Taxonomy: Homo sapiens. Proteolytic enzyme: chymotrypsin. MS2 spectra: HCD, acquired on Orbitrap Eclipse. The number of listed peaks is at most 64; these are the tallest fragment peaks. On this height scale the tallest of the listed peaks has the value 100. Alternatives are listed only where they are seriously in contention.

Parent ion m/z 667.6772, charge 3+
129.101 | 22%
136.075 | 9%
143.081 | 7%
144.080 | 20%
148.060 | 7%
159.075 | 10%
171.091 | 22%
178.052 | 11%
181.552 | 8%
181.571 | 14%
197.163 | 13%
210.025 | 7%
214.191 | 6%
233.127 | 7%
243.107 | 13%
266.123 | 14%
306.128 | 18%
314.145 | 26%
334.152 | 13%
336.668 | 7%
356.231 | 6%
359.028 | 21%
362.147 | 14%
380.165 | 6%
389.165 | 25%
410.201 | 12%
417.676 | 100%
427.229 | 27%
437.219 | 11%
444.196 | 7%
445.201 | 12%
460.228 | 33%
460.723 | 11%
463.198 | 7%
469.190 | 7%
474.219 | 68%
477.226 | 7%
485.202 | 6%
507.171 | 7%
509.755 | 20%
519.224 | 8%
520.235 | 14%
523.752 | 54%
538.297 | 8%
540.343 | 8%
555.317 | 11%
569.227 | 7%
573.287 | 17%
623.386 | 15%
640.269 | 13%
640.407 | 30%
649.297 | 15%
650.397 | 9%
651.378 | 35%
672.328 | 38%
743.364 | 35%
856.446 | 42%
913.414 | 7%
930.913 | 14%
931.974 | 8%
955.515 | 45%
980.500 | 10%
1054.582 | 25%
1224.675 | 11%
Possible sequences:
1. HQSASEHGLVVIAPDTSPR (high)
Mods: none | Precursor mass error: +1.1 ppm | Explained intensity: 45% | Cleavages seen: 9 of 18 | Protein match: S-formylglutathione hydrolase (ESD, P10768) | Residues: 68-86 | Termini: one end was not made by the enzyme | Order not fixed by the main ion series: H1-Q2, S3-E6, P14-R19
Labelled peaks:
159.075  int. SA
266.123  b2
336.668  y6(2+)
380.165  b7-18(2+)
389.165  b7(2+)
417.676  b8(2+)
474.219  b9(2+)
523.752  b10(2+)
573.287  b11(2+)
640.269  b6
672.328  y6
743.364  y7
856.446  y8
955.515  y9
1054.582  y10
1224.675  y12